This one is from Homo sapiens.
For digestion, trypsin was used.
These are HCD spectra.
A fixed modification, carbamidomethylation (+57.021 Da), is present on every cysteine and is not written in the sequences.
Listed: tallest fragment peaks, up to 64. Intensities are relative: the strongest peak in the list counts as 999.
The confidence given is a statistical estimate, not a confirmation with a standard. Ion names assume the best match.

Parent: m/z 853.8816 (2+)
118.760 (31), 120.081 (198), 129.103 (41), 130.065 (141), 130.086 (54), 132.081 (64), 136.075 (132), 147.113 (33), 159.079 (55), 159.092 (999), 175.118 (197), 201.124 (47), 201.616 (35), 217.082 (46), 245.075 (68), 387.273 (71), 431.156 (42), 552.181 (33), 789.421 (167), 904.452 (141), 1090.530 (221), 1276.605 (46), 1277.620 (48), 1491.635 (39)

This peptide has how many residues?
Length: 12 residues.

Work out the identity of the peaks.
- y1, 175.12
- y3, 387.27
- y6, 789.42
- y7, 904.45
- y8, 1090.53
- y9, 1276.61
- b2, 245.08
- b3, 431.16
- a2, 217.08
- immonium W, 159.09

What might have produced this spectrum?
1. DEWWWDCLEVLR | almost certain, 99%

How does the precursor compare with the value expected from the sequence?
The calculated m/z comes out at 853.8852, for an error of -4.2 ppm.

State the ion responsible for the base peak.
The signal at m/z 159.092 corresponds to immonium W, namely the immonium ion of tryptophan.